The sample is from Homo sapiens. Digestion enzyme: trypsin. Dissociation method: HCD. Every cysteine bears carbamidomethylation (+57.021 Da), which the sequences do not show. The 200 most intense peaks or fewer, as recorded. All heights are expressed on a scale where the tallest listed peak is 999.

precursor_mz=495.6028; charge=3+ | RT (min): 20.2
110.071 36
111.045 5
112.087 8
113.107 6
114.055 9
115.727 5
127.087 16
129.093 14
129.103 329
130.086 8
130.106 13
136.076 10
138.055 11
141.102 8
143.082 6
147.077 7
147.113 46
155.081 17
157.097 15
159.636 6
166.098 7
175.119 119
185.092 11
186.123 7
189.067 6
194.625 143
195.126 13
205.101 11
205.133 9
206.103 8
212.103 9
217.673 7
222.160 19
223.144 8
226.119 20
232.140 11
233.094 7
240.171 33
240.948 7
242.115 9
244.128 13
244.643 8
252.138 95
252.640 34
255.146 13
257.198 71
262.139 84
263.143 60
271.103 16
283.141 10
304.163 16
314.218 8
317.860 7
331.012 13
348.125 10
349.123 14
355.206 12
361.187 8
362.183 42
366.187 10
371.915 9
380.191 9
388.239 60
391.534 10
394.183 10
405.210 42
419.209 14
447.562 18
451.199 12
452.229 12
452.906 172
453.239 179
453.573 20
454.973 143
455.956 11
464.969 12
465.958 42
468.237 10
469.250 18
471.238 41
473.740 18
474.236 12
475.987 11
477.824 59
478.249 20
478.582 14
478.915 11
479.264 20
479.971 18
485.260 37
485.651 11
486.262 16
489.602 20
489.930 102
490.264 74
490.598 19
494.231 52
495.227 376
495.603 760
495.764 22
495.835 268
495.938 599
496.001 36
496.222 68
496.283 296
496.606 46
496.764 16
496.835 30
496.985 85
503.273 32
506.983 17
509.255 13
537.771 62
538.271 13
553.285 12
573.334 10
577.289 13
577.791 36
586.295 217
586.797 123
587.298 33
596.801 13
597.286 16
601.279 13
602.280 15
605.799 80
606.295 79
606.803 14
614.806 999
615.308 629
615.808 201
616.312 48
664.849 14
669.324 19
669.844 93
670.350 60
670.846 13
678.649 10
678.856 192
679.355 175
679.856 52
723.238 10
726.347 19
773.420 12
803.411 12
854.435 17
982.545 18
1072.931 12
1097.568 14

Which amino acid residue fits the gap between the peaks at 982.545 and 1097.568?
A residue mass of 115.027, that of aspartate (D), matches the observed gap of 115.023.

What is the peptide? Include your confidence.
KKGPGAGSALDDGRR, probability 0.99

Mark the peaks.
112.087,imm(R-17)
127.087,int GP-28
129.103,b2^2
155.081,int GP
175.119,y1
186.123,int KG
194.625,y3^2
195.126,y3^2 isotope
212.103,int GPG
226.119,int PGA
240.171,b2-17
252.138,y4^2
252.640,y4^2 isotope
257.198,b2
283.141,int GPGA
314.218,b3
388.239,y3
452.906,y14^3
453.239,y14^3 isotope
453.573,y14^3 2nd isotope
473.740,y9^2
485.260,y4-18
486.262,y4-18 isotope
489.602,precursor-18^3
489.930,precursor-17^3
490.264,precursor-17^3 isotope
490.598,precursor-17^3 2nd isotope
495.603,precursor^3
495.938,precursor^3 isotope
503.273,y4
509.255,y10^2
537.771,y11^2
538.271,y11^2 isotope
577.289,y12-18^2
577.791,b13^2
586.295,y12^2
586.797,y12^2 isotope
587.298,y12^2 2nd isotope
601.279,y5-17
605.799,y13-18^2
606.295,y13-18^2 isotope
614.806,y13^2
615.308,y13^2 isotope
615.808,y13^2 2nd isotope
616.312,y13^2 3rd isotope
669.844,y14-18^2
670.350,y14-18^2 isotope
670.846,y14-18^2 2nd isotope
678.856,y14^2
679.355,y14^2 isotope
679.856,y14^2 2nd isotope
982.545,b11
1097.568,b12